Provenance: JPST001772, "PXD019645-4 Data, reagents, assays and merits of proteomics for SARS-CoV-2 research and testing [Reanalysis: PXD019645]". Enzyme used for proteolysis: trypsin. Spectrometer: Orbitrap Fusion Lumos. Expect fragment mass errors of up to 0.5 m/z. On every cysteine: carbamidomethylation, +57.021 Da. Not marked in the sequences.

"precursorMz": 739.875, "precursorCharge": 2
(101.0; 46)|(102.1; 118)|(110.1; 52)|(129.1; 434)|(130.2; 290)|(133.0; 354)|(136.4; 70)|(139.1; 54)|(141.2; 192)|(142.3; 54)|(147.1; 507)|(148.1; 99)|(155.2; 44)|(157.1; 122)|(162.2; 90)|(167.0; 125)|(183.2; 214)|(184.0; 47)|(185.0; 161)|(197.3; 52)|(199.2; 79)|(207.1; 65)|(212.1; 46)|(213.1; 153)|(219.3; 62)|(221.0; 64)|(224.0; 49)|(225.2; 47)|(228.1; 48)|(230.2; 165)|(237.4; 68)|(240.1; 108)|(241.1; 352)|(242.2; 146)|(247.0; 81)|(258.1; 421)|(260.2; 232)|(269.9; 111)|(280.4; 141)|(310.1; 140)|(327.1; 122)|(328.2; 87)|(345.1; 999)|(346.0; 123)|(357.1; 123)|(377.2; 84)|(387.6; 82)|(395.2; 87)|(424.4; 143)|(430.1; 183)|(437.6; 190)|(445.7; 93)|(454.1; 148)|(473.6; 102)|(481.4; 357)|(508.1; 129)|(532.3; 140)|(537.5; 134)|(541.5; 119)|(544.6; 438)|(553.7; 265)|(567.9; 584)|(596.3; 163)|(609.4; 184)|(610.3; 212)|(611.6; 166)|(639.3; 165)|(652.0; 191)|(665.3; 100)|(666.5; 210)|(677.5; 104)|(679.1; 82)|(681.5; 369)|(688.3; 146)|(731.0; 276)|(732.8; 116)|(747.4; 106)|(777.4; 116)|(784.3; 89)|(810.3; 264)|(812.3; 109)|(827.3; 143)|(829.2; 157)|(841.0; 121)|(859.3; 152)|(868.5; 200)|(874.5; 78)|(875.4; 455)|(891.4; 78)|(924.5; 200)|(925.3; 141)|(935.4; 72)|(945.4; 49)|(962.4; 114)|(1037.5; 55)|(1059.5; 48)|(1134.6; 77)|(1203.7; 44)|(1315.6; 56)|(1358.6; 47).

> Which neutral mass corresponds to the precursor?
M = (m/z − 1.00728) × 2 = 1477.735 Da.

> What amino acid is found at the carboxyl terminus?
Lysine (K).

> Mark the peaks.
147.1: y1
260.2: y2
681.5: y6
924.5: y8
1037.5: y9
1134.6: y10
567.9: y10 2+
611.6: y11 2+
258.1: b2
345.1: b3
935.4: b8
129.1: y1-H2O
1203.7: y11-H2O
240.1: b2-H2O
327.1: b3-H2O
1315.6: b12-NH3
133.0: a1
230.2: a2
731.0: parent-H2O 2+
110.1: imm. H
925.3: y8 isotope

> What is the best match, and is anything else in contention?
CPSPINEHNGLIK
Certainty: 99%